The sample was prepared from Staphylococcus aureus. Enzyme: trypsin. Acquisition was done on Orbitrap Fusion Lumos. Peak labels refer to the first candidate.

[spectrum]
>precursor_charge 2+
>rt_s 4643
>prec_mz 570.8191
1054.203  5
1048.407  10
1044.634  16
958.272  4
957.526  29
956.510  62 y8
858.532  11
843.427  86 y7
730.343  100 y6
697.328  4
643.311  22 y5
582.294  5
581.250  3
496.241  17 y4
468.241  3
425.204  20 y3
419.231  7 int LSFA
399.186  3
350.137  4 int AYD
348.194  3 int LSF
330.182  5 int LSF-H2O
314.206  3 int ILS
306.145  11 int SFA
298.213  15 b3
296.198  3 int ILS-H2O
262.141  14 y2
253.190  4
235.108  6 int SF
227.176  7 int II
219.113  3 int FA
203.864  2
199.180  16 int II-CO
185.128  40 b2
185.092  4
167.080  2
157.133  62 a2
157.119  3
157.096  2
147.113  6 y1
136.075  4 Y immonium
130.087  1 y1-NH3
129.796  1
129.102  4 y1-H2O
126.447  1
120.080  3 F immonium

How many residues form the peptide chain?
The peptide is 10 residues long.

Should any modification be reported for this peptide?
No, none to report.

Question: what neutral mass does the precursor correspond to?
From (m/z − 1.00728) × 2 we get 1139.624 Da.

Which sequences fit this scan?
AIILSFAYDK, probability 99%

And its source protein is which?
GNAT family N-acetyltransferase (GJH15_06730, A0A6A8FE35), residues 61 to 70 (other genes whose proteins hold it: 11).

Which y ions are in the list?
y1, y2, y3, y4, y5, y6, y7 and y8.

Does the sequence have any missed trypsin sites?
None present.

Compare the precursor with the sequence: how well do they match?
The theoretical m/z is 570.8186, which gives an error of +0.9 ppm.